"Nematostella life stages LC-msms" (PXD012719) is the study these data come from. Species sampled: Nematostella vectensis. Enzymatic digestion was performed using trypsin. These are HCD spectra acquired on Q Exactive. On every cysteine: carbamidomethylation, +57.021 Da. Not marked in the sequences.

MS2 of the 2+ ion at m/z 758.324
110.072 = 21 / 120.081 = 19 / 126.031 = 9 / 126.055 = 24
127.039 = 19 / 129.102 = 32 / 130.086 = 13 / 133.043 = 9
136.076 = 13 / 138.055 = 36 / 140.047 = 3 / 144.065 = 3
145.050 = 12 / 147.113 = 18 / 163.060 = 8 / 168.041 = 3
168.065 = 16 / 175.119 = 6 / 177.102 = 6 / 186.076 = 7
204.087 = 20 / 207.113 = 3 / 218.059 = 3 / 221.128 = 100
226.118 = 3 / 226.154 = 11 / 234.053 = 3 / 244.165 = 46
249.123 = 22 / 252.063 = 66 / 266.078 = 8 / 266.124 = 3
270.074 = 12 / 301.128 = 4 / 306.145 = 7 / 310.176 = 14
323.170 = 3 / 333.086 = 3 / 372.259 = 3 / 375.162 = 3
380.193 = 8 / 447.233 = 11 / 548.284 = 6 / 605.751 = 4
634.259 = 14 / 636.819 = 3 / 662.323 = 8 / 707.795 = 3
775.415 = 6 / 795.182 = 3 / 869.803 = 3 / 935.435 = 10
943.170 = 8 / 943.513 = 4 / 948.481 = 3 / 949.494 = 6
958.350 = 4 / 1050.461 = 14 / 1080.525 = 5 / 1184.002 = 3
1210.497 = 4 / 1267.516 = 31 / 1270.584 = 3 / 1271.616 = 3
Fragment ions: 221.13 (a2), 129.10 (y1-18), 1267.52 (y10), 249.12 (b2), 110.07 (immonium H), 120.08 (immonium F), 147.11 (y1), 310.18 (y2), 634.26 (y10(2+)), 1050.46 (y8), 136.08 (immonium Y), 130.09 (y1-17), 447.23 (y3), 935.44 (y7), 133.04 (immonium C(cam)), 662.32 (y5), 306.15 (b3), 775.42 (y6), 548.28 (y4), 301.13 (internal-HY), 1210.50 (y9), 605.75 (y9(2+)), 333.09 (internal-GCD), 707.80 (y11(2+)), 218.06 (internal-GC)
Top candidate: TFGCDCLNTHYK (99%)
Theoretical neutral mass: 1514.6282 Da
Bond coverage: 11 of 11
Organism: Nematostella vectensis
Measured neutral mass: 1514.633 Da